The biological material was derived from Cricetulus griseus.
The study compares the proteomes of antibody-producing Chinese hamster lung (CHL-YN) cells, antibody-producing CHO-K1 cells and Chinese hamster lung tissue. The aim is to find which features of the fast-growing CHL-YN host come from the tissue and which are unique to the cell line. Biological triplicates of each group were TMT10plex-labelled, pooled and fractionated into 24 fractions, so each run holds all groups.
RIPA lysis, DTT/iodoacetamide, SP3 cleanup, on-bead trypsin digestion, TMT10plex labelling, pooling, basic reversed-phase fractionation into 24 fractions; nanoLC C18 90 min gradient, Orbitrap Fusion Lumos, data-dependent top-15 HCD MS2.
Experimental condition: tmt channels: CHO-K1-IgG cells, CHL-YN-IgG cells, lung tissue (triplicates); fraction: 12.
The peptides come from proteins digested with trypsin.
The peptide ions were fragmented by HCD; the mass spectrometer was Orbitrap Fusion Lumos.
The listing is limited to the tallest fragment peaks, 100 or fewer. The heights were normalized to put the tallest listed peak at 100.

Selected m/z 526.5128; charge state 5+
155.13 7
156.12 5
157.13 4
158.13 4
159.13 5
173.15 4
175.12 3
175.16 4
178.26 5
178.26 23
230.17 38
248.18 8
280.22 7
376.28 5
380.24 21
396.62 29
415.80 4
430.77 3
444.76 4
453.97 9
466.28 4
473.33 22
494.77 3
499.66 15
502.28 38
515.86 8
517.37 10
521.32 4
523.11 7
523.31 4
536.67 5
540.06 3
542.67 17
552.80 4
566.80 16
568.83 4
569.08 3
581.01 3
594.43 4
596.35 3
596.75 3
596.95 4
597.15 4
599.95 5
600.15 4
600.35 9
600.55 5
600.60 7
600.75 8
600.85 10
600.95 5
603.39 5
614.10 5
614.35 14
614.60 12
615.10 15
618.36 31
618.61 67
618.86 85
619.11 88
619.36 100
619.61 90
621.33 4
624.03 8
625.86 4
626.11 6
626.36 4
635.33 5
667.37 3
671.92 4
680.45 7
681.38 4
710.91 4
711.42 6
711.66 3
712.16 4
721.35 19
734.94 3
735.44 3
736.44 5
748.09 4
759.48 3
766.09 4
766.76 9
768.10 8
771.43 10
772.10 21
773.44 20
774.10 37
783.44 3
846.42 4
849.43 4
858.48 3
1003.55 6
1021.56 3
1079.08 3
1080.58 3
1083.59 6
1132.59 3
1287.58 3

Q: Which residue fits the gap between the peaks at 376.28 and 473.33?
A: gap=97.05; residue=proline (P); residue mass=97.05

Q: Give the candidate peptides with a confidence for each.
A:
- (tmt)-K(tmt)GDEDEHGDK(tmt)K(tmt)PK(tmt) | near certain, 99%

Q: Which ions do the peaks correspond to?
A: 230.17 is whole tag, 376.28 is y1, 380.24 is b3^2, 396.62 is y4^3, 415.80 is y3^2, 444.76 is b4^2, 453.97 is y6^3, 473.33 is y2, 499.66 is y7^3, 502.28 is b5^2, 523.11 is precursor-NH3^5, 523.31 is precursor-NH3^5 13C, 542.67 is y8^3, 566.80 is b6^2, 581.01 is y9^3, 594.43 is y4^2, 624.03 is y10^3, 635.33 is b7^2, 667.37 is internal-HGDK(tmt), 680.45 is y6^2, 681.38 is y12^3, 721.35 is b9^2, 759.48 is b3, 1003.55 is b5, 1021.56 is y12^2, 1132.59 is b6

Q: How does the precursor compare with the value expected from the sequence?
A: The error is +0.7 ppm relative to the theoretical m/z of 526.5124.